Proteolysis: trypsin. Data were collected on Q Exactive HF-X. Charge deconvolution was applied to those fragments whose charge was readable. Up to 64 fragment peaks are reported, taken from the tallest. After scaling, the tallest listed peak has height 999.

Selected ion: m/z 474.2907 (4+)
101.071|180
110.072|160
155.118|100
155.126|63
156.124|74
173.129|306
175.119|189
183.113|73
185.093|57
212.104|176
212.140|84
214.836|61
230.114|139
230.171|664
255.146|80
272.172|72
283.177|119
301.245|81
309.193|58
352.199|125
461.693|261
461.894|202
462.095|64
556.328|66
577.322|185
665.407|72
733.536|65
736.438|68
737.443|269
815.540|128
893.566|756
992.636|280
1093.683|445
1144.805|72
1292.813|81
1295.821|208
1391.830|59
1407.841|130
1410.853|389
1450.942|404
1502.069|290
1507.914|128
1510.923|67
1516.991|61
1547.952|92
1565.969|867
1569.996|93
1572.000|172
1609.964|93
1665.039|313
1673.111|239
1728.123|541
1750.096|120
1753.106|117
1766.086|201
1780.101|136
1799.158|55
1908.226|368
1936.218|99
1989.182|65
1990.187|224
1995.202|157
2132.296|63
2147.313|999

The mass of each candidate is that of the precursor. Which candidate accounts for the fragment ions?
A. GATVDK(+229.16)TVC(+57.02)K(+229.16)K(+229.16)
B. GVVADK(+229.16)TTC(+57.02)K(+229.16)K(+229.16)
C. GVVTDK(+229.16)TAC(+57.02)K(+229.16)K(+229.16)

The answer is A. Ion types: b and y; matched: 9 for A, 2 for B and 2 for C.

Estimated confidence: 0.99
Interpreted peaks:
101.071	a2
212.104	b3-H2O
230.114	b3
230.171	whole tag
733.536	y2
893.566	y3
992.636	y4
1093.683	y5
1450.942	y6
1547.952	y7-H2O
1565.969	y7
1665.039	y8
1766.086	y9